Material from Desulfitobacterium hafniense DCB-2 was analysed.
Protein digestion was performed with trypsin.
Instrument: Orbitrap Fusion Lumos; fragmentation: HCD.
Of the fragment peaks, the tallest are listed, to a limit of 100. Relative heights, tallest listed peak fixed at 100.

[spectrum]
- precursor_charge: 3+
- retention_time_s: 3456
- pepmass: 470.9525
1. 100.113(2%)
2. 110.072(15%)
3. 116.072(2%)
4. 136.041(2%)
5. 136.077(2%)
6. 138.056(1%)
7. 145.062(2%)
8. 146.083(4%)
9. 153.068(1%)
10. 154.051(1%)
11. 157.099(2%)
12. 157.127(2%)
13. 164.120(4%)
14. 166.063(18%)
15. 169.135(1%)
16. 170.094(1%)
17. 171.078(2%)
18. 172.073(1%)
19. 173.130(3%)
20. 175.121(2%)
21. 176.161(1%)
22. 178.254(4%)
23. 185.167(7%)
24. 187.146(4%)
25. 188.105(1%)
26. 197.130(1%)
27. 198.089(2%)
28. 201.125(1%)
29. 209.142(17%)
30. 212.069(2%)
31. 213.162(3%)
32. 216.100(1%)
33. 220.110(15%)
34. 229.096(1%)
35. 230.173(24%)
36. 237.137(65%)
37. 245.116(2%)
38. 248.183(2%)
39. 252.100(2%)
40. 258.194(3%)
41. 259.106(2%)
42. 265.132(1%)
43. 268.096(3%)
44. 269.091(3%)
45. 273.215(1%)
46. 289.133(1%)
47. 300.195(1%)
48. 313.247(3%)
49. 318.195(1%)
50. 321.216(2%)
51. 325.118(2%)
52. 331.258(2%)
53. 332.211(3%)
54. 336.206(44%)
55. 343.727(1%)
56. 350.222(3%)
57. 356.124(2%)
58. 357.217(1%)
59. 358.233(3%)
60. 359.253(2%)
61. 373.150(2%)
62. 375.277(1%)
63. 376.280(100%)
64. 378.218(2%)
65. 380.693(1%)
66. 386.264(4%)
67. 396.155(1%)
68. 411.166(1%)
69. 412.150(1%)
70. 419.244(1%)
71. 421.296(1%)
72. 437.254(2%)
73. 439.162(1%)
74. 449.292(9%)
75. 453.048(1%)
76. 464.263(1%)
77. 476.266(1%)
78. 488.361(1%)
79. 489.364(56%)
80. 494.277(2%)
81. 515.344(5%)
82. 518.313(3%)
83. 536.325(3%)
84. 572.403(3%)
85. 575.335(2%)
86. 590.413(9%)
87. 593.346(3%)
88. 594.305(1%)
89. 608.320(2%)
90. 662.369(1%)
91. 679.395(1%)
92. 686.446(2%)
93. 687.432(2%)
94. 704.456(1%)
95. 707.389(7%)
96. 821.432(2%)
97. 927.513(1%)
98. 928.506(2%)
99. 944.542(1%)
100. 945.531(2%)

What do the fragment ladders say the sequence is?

The precursor appears at m/z 470.9525 with charge 3+; its neutral mass is 1409.836 Da.

y series, read from the C-terminus, starting from water plus a proton (19.018):
y1 376.280: +357.262 = K(+229.16)
y2 489.364: +113.084 = L/I
y3 590.413: +101.049 = T
y4 704.456: +114.043 = N
From the final y ion to the full peptide (MH+): 706.39 = residues not identified by this step

b ladder from the N-terminus, baseline proton = 1.007:
b2 237.137: +236.130 = possibly H + V
b3 336.206: +99.069 = V
b4 449.292: +113.086 = L/I
b5 536.325: +87.033 = S
b6 593.346: +57.021 = G
b7 707.389: +114.043 = N
b8 821.432: +114.043 = N
The gap from the last b ion to the whole peptide (MH+, less water) is 571.40, which corresponds to residues not identified by this step

From these steps alone: [236.130 Da]VLSGNNTLK(tmt). Mass does not tell L from I, so L stands for either.

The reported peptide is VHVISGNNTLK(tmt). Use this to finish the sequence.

The gap of 236.130 is VH, calculated 236.127.
Peptide mass: 1409.819 Da (calculated).

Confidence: almost certain
Peaks accounted for: {"y1": 376.280, "b2": 237.137, "y2": 489.364, "b3": 336.206, "whole tag": 230.173, "a2": 209.142, "imm. H": 110.072, "y3": 590.413, "b4": 449.292, "b7": 707.389, "int(VI-CO)": 185.167, "b5-H2O": 518.313, "y3-H2O": 572.403, "int(HVI)": 350.222, "int(IS-CO)": 173.130, "b6": 593.346, "int(VI)": 213.162, "b5": 536.325, "b6-H2O": 575.335, "y1-NH3": 359.253, "int(SG)": 145.062, "y4-NH3": 687.432, "b8": 821.432, "int(NT-H2O)": 198.089, "y7-NH3": 945.531, "y4-H2O": 686.446, "int(HVIS)": 437.254, "int(SGNN)": 373.150, "int(SGN)": 259.106, "y4-H2O²⁺": 343.727, "int(VIS)": 300.195, "int(IS)": 201.125, "int(NT)": 216.100, "a7": 679.395, "b3-H2O": 318.195, "int(NT-CO)": 188.105, "a4": 421.296, "y4": 704.456, "y7-H2O": 944.542, "int(NN)": 229.096, "int(GN)": 172.073, "int(VISG)": 357.217}